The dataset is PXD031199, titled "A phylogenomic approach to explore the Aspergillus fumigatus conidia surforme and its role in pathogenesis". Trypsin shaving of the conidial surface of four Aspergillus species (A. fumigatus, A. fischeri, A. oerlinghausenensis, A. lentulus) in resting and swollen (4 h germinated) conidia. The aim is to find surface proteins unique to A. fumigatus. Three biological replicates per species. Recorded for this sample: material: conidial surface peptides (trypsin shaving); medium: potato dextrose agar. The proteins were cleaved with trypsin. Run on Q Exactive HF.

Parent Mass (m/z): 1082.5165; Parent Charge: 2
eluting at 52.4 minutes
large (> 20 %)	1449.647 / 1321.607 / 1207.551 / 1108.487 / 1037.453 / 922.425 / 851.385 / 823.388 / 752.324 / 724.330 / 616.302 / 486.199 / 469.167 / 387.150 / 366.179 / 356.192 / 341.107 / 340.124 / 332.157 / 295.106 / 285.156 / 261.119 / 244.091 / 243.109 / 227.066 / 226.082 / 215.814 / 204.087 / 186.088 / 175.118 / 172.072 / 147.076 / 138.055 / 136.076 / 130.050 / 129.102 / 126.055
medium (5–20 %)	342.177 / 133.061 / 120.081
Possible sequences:
* DGVDVEHVADAVNAGVLGNANQ | high, 99%
Modifications: none | Formula: C89H142N28O35 | Calculated monoisotopic mass: 2163.0192 Da | Bond coverage: 13 of 21 | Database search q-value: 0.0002 | Observed mass: 2163.018 Da | Specificity: one end was not made by the enzyme
Fragment matches: 130.050 is y1-NH3, 147.076 is y1, 172.072 is int(GN), 186.088 is int(NA), 243.109 is y2-H2O, 244.091 is y2-NH3, 261.119 is y2, 285.156 is int(AVN), 332.157 is y3, 342.177 is int(VNAG), 356.192 is int(AVNA), 366.179 is int(VEH), 387.150 is b4, 486.199 is y5-NH3, 616.302 is y6, 752.324 is b7, 823.388 is a8, 851.385 is b8, 922.425 is b9, 1037.453 is b10, 1108.487 is b11, 1207.551 is b12, 1321.607 is b13, 1449.647 is b15